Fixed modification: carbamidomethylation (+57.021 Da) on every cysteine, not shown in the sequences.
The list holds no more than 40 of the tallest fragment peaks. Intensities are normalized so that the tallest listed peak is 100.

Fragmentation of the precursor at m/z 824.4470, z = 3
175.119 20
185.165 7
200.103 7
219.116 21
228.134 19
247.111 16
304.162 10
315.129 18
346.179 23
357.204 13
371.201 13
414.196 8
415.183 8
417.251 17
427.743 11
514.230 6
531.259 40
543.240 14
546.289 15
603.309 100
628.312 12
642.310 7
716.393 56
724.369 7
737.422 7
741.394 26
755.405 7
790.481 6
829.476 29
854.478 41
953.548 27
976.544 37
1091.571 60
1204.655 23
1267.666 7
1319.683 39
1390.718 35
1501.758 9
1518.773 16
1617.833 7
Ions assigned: y1 (175.119) | y2 (304.162) | y4 (546.289) | y5 (603.309) | y6 (716.393) | y7 (829.476) | y8 (976.544) | y9 (1091.571) | y10 (1204.655) | y11 (1319.683) | y12 (1390.718) | y13 (1518.773) | y14 (1617.833) | b2 (247.111) | b3 (346.179) | b5 (531.259) | b6 (628.312) | b7 (741.394) | b8 (854.478) | b9 (953.548) | b12 (1267.666) | y13-NH3 (1501.758) | b5-NH3 (514.230) | b7-NH3 (724.369) | b8-CH4SO (790.481) | a2 (219.116) | internal QA (200.103) | internal VQ (228.134) | internal QAD (315.129) | internal VQAD (414.196) | internal ADID (415.183)
Interpretation: M[Oxidation]VVANPILVQADIDFLLGELER, 0.99
PTMs: oxidation on M1
Formula: C111H183N27O34S
Cleavages seen: 18 of 21
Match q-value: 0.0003
Protein: Cysteine sulfinic acid decarboxylase (Csad, Q64611)
Measured neutral mass: 2470.319 Da

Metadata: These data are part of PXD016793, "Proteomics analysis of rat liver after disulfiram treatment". The biological source of the sample is Rattus norvegicus. The sample: strain: Sprague-Dawley; material: liver; treatment: disulfiram; dose: 100 mg/kg body weight; medium: standard diet; time: 12 weeks. The sample was digested using trypsin. Instrument and fragmentation method: Q Exactive, HCD.